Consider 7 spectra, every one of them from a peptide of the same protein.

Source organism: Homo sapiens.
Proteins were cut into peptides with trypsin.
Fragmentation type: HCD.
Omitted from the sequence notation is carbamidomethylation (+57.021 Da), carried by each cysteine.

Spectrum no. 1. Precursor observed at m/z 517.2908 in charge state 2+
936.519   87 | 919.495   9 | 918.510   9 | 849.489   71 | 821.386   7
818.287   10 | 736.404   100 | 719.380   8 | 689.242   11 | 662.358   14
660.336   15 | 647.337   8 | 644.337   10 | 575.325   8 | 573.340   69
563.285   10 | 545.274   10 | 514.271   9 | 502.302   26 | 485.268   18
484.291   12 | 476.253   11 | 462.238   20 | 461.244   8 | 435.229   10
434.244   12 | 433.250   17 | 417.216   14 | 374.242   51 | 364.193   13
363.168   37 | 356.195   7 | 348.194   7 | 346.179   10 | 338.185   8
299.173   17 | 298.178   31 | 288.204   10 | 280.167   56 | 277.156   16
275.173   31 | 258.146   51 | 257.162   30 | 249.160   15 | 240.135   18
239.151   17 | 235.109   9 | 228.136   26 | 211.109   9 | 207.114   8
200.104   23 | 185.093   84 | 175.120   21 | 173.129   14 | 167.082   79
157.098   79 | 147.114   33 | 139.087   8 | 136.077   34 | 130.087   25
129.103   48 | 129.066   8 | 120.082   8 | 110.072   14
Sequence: PSLYAQVQK, confident, 99%
Ions assigned:
936.519   87 y8 | 919.495   9 y8-NH3 | 918.510   9 y8-H2O | 849.489   71 y7 | 821.386   7 unassigned
818.287   10 unassigned | 736.404   100 y6 | 719.380   8 y6-NH3 | 689.242   11 unassigned | 662.358   14 unassigned
660.336   15 b6 | 647.337   8 unassigned | 644.337   10 unassigned | 575.325   8 unassigned | 573.340   69 y5
563.285   10 unassigned | 545.274   10 unassigned | 514.271   9 b5-H2O | 502.302   26 y4 | 485.268   18 unassigned
484.291   12 y4-H2O | 476.253   11 int(LYAQ) | 462.238   20 int(YAQV) | 461.244   8 b4 | 435.229   10 int(SLYA)
434.244   12 unassigned | 433.250   17 a4 | 417.216   14 unassigned | 374.242   51 y3 | 364.193   13 unassigned
363.168   37 int(YAQ) | 356.195   7 int(QVQ) | 348.194   7 int(LYA) | 346.179   10 unassigned | 338.185   8 unassigned
299.173   17 int(AQV) | 298.178   31 b3 | 288.204   10 unassigned | 280.167   56 b3-H2O | 277.156   16 int(LY)
275.173   31 y2 | 258.146   51 y2-NH3 | 257.162   30 y2-H2O | 249.160   15 int(LY-CO) | 240.135   18 unassigned
239.151   17 unassigned | 235.109   9 int(YA) | 228.136   26 int(QV) | 211.109   9 unassigned | 207.114   8 int(YA-CO)
200.104   23 int(AQ) | 185.093   84 b2 | 175.120   21 unassigned | 173.129   14 unassigned | 167.082   79 b2-H2O
157.098   79 a2 | 147.114   33 y1 | 139.087   8 unassigned | 136.077   34 immonium Y | 130.087   25 y1-NH3
129.103   48 y1-H2O | 129.066   8 unassigned | 120.082   8 unassigned | 110.072   14 unassigned

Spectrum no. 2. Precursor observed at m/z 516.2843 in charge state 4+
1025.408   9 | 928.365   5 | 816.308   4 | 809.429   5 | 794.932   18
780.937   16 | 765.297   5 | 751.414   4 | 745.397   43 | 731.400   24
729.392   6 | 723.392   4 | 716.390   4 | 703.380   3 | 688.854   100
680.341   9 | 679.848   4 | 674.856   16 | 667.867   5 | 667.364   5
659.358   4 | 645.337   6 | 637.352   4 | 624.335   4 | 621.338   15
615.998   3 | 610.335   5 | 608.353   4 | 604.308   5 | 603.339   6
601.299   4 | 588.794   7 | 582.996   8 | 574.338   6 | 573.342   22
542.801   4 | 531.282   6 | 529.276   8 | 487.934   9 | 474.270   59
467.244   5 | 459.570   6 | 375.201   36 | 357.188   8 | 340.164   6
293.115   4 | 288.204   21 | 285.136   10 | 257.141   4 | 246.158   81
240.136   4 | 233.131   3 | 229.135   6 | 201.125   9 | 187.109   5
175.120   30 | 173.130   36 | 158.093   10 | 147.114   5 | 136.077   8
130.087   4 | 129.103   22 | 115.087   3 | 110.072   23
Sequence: SLDREKQARYEIVVEAR, confident, 99%
Ions assigned:
1025.408   9 unassigned | 928.365   5 unassigned | 816.308   4 unassigned | 809.429   5 unassigned | 794.932   18 b13²⁺
780.937   16 unassigned | 765.297   5 unassigned | 751.414   4 unassigned | 745.397   43 b12²⁺ | 731.400   24 unassigned
729.392   6 b6 | 723.392   4 unassigned | 716.390   4 unassigned | 703.380   3 unassigned | 688.854   100 b11²⁺
680.341   9 b11-NH3²⁺ | 679.848   4 b11-H2O²⁺ | 674.856   16 unassigned | 667.867   5 y11²⁺+i | 667.364   5 y11²⁺
659.358   4 unassigned | 645.337   6 unassigned | 637.352   4 unassigned | 624.335   4 b10²⁺ | 621.338   15 y15³⁺
615.998   3 unassigned | 610.335   5 unassigned | 608.353   4 unassigned | 604.308   5 unassigned | 603.339   6 y10²⁺
601.299   4 b5 | 588.794   7 unassigned | 582.996   8 y14³⁺ | 574.338   6 unassigned | 573.342   22 y5
542.801   4 b9²⁺ | 531.282   6 unassigned | 529.276   8 int(DREK) | 487.934   9 unassigned | 474.270   59 y4
467.244   5 unassigned | 459.570   6 b11³⁺ | 375.201   36 y3 | 357.188   8 y3-H2O | 340.164   6 unassigned
293.115   4 int(YE) | 288.204   21 unassigned | 285.136   10 unassigned | 257.141   4 unassigned | 246.158   81 y2
240.136   4 unassigned | 233.131   3 unassigned | 229.135   6 unassigned | 201.125   9 b2 | 187.109   5 unassigned
175.120   30 y1 | 173.130   36 a2 | 158.093   10 y1-NH3 | 147.114   5 unassigned | 136.077   8 immonium Y
130.087   4 unassigned | 129.103   22 unassigned | 115.087   3 unassigned | 110.072   23 unassigned

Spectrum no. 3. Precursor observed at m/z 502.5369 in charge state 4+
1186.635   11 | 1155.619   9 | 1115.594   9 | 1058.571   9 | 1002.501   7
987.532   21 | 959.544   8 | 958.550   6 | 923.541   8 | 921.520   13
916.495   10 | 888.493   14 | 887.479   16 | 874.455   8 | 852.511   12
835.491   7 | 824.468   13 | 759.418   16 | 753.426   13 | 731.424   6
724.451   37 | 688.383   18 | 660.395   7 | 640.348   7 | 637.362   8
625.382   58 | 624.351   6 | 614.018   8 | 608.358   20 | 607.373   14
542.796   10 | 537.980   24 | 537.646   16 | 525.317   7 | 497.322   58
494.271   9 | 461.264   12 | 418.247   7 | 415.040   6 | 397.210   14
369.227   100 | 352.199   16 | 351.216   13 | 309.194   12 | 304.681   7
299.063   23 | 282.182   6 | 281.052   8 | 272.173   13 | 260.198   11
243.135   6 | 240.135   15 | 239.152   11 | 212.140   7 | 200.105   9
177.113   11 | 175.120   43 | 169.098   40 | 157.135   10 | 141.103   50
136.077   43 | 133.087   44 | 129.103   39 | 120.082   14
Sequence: PALDARPSLYAQVQKPPR, confident, 99%
Ions assigned:
1186.635   11 unassigned | 1155.619   9 b11 | 1115.594   9 unassigned | 1058.571   9 unassigned | 1002.501   7 unassigned
987.532   21 unassigned | 959.544   8 unassigned | 958.550   6 unassigned | 923.541   8 y8 | 921.520   13 b9
916.495   10 unassigned | 888.493   14 unassigned | 887.479   16 unassigned | 874.455   8 unassigned | 852.511   12 y7
835.491   7 y7-NH3 | 824.468   13 unassigned | 759.418   16 unassigned | 753.426   13 unassigned | 731.424   6 unassigned
724.451   37 y6 | 688.383   18 unassigned | 660.395   7 unassigned | 640.348   7 unassigned | 637.362   8 y17³⁺
625.382   58 y5 | 624.351   6 b6 | 614.018   8 unassigned | 608.358   20 y5-NH3 | 607.373   14 unassigned
542.796   10 b10²⁺ | 537.980   24 y14³⁺+i | 537.646   16 y14³⁺ | 525.317   7 unassigned | 497.322   58 y4
494.271   9 unassigned | 461.264   12 b9²⁺ | 418.247   7 y7-NH3²⁺ | 415.040   6 unassigned | 397.210   14 b4
369.227   100 y3 | 352.199   16 y3-NH3 | 351.216   13 y3-H2O | 309.194   12 unassigned | 304.681   7 y5-NH3²⁺
299.063   23 unassigned | 282.182   6 b3 | 281.052   8 unassigned | 272.173   13 y2 | 260.198   11 unassigned
243.135   6 unassigned | 240.135   15 unassigned | 239.152   11 unassigned | 212.140   7 unassigned | 200.105   9 int(AQ)
177.113   11 unassigned | 175.120   43 y1 | 169.098   40 b2 | 157.135   10 unassigned | 141.103   50 a2
136.077   43 immonium Y | 133.087   44 unassigned | 129.103   39 unassigned | 120.082   14 unassigned

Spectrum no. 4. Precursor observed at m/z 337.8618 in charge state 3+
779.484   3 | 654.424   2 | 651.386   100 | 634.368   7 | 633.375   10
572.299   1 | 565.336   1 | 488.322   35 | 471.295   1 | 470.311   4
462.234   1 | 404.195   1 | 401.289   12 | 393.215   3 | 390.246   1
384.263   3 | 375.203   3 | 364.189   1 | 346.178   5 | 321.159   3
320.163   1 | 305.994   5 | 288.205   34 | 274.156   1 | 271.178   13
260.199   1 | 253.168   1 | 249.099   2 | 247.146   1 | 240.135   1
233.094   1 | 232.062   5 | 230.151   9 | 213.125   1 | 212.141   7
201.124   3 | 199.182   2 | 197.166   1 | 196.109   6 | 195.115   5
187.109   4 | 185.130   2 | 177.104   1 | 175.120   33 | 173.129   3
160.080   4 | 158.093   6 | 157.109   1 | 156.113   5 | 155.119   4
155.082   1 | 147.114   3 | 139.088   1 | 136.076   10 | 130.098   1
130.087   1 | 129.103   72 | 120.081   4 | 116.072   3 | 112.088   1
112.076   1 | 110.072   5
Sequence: MTKYSILR, confident, 99%
Ions assigned:
779.484   3 y6 | 654.424   2 unassigned | 651.386   100 y5 | 634.368   7 unassigned | 633.375   10 y5-H2O
572.299   1 unassigned | 565.336   1 unassigned | 488.322   35 y4 | 471.295   1 y4-NH3 | 470.311   4 y4-H2O
462.234   1 unassigned | 404.195   1 unassigned | 401.289   12 y3 | 393.215   3 int(TKY) | 390.246   1 y6²⁺
384.263   3 y3-NH3 | 375.203   3 int(TKY-H2O) | 364.189   1 int(YSI) | 346.178   5 int(YSI-H2O) | 321.159   3 unassigned
320.163   1 unassigned | 305.994   5 unassigned | 288.205   34 y2 | 274.156   1 unassigned | 271.178   13 y2-NH3
260.199   1 unassigned | 253.168   1 unassigned | 249.099   2 unassigned | 247.146   1 unassigned | 240.135   1 unassigned
233.094   1 b2 | 232.062   5 unassigned | 230.151   9 int(TK) | 213.125   1 unassigned | 212.141   7 int(TK-H2O)
201.124   3 int(SI) | 199.182   2 unassigned | 197.166   1 unassigned | 196.109   6 unassigned | 195.115   5 unassigned
187.109   4 unassigned | 185.130   2 unassigned | 177.104   1 unassigned | 175.120   33 y1 | 173.129   3 int(SI-CO)
160.080   4 unassigned | 158.093   6 y1-NH3 | 157.109   1 y1-H2O | 156.113   5 unassigned | 155.119   4 unassigned
155.082   1 unassigned | 147.114   3 unassigned | 139.088   1 unassigned | 136.076   10 immonium Y | 130.098   1 unassigned
130.087   1 unassigned | 129.103   72 unassigned | 120.081   4 unassigned | 116.072   3 unassigned | 112.088   1 immonium R-NH3
112.076   1 unassigned | 110.072   5 unassigned

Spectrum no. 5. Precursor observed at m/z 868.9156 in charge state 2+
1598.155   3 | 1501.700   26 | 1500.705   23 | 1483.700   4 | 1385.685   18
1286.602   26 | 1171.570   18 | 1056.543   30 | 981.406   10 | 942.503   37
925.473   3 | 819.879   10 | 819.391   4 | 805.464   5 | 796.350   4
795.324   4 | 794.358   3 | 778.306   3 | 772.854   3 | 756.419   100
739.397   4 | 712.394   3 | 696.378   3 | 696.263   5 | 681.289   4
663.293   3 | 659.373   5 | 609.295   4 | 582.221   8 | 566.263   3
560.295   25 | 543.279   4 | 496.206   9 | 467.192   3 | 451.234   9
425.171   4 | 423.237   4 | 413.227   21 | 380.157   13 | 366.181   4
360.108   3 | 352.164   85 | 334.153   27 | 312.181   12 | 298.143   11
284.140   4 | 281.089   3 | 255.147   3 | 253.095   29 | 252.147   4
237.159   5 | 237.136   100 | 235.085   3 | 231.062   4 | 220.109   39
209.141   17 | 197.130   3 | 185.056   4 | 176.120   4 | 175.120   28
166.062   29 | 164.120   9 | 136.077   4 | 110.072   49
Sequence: VHDVN[+0.9840]DNWPVFTHR, confident, 99%
Ions assigned:
1598.155   3 unassigned | 1501.700   26 y12+i | 1500.705   23 y12 | 1483.700   4 unassigned | 1385.685   18 y11
1286.602   26 y10 | 1171.570   18 y9 | 1056.543   30 y8 | 981.406   10 b8 | 942.503   37 y7
925.473   3 y7-NH3 | 819.879   10 unassigned | 819.391   4 y13²⁺ | 805.464   5 unassigned | 796.350   4 unassigned
795.324   4 b7 | 794.358   3 unassigned | 778.306   3 b7-NH3 | 772.854   3 b13-H2O²⁺ | 756.419   100 y6
739.397   4 y6-NH3 | 712.394   3 unassigned | 696.378   3 unassigned | 696.263   5 unassigned | 681.289   4 b6
663.293   3 unassigned | 659.373   5 y5 | 609.295   4 unassigned | 582.221   8 unassigned | 566.263   3 b5
560.295   25 y4 | 543.279   4 y4-NH3 | 496.206   9 unassigned | 467.192   3 int(HDVN[+0.9840]) | 451.234   9 b4
425.171   4 unassigned | 423.237   4 a4 | 413.227   21 y3 | 380.157   13 unassigned | 366.181   4 unassigned
360.108   3 unassigned | 352.164   85 b3 | 334.153   27 b3-H2O | 312.181   12 y2 | 298.143   11 unassigned
284.140   4 int(WP) | 281.089   3 unassigned | 255.147   3 unassigned | 253.095   29 int(HD) | 252.147   4 unassigned
237.159   5 unassigned | 237.136   100 b2 | 235.085   3 unassigned | 231.062   4 int(N[+0.9840]D) | 220.109   39 unassigned
209.141   17 a2 | 197.130   3 int(PV) | 185.056   4 unassigned | 176.120   4 unassigned | 175.120   28 y1
166.062   29 unassigned | 164.120   9 unassigned | 136.077   4 unassigned | 110.072   49 immonium H

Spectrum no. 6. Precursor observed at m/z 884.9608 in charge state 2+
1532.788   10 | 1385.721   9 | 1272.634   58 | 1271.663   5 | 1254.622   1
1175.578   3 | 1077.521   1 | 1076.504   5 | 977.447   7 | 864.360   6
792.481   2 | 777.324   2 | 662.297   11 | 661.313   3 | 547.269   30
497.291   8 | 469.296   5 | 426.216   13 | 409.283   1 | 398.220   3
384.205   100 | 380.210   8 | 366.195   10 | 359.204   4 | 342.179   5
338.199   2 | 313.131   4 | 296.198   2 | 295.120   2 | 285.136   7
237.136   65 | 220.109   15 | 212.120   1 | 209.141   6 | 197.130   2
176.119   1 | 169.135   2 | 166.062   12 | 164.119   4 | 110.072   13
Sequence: VHFLPVVISDN[+0.9840]GMPSR, confident, 99%
Ions assigned:
1532.788   10 y14 | 1385.721   9 y13 | 1272.634   58 y12 | 1271.663   5 unassigned | 1254.622   1 y12-H2O
1175.578   3 y11 | 1077.521   1 unassigned | 1076.504   5 y10 | 977.447   7 y9 | 864.360   6 y8
792.481   2 b7 | 777.324   2 y7 | 662.297   11 y6 | 661.313   3 unassigned | 547.269   30 y5
497.291   8 b4 | 469.296   5 a4 | 426.216   13 unassigned | 409.283   1 int(LPVV) | 398.220   3 int(HFL)
384.205   100 b3 | 380.210   8 unassigned | 366.195   10 b3-H2O | 359.204   4 y3 | 342.179   5 y3-NH3
338.199   2 unassigned | 313.131   4 unassigned | 296.198   2 int(PVV) | 295.120   2 unassigned | 285.136   7 int(HF)
237.136   65 b2 | 220.109   15 unassigned | 212.120   1 unassigned | 209.141   6 a2 | 197.130   2 int(PV)
176.119   1 unassigned | 169.135   2 int(PV-CO) | 166.062   12 unassigned | 164.119   4 unassigned | 110.072   13 immonium H

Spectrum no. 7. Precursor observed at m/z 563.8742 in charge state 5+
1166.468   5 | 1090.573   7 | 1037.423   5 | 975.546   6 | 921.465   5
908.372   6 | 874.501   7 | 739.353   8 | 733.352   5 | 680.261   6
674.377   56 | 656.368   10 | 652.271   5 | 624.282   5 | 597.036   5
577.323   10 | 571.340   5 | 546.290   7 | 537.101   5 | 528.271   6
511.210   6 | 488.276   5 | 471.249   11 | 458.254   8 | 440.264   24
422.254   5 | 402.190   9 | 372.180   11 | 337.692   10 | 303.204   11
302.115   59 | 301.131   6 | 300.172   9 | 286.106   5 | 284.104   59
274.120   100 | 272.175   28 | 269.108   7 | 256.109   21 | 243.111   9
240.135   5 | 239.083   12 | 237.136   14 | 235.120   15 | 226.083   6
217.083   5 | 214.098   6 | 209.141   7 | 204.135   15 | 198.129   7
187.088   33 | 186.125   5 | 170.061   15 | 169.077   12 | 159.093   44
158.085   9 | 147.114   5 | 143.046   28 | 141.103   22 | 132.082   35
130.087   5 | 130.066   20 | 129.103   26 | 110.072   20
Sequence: DWIWNQMHIDEEKN[+0.9840]TSLPHHVGK, fairly confident, 95%
Ions assigned:
1166.468   5 unassigned | 1090.573   7 y10 | 1037.423   5 unassigned | 975.546   6 y9 | 921.465   5 y16²⁺
908.372   6 unassigned | 874.501   7 y8 | 739.353   8 unassigned | 733.352   5 unassigned | 680.261   6 unassigned
674.377   56 y6 | 656.368   10 unassigned | 652.271   5 unassigned | 624.282   5 unassigned | 597.036   5 unassigned
577.323   10 y5 | 571.340   5 unassigned | 546.290   7 unassigned | 537.101   5 unassigned | 528.271   6 int(PHHVG)
511.210   6 int(NQMH) | 488.276   5 y9²⁺ | 471.249   11 int(PHHV) | 458.254   8 unassigned | 440.264   24 y4
422.254   5 y4-H2O | 402.190   9 unassigned | 372.180   11 int(PHH) | 337.692   10 y6²⁺ | 303.204   11 y3
302.115   59 b2 | 301.131   6 int(WN) | 300.172   9 int(WI) | 286.106   5 unassigned | 284.104   59 b2-H2O
274.120   100 a2 | 272.175   28 int(WI-CO) | 269.108   7 int(MH) | 256.109   21 unassigned | 243.111   9 int(NQ)
240.135   5 unassigned | 239.083   12 unassigned | 237.136   14 int(HV) | 235.120   15 int(PH) | 226.083   6 unassigned
217.083   5 int(N[+0.9840]T) | 214.098   6 unassigned | 209.141   7 int(HV-CO) | 204.135   15 y2 | 198.129   7 unassigned
187.088   33 unassigned | 186.125   5 y2-H2O | 170.061   15 unassigned | 169.077   12 unassigned | 159.093   44 immonium W
158.085   9 unassigned | 147.114   5 y1 | 143.046   28 unassigned | 141.103   22 unassigned | 132.082   35 unassigned
130.087   5 y1-NH3 | 130.066   20 unassigned | 129.103   26 y1-H2O | 110.072   20 immonium H

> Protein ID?
Cadherin-5 (CDH5, P33151).

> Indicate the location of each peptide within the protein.
DWIWNQMHIDEEKNTSLPHHVGK (48-70), VHDVNDNWPVFTHR (141-154), SLDREKQARYEIVVEAR (214-230), MTKYSILR (292-299), VHFLPVVISDNGMPSR (550-565), PALDARPSLYAQVQKPPR (676-693), PSLYAQVQK (682-690).

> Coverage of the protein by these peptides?
Coverage 12% (96/784 residues).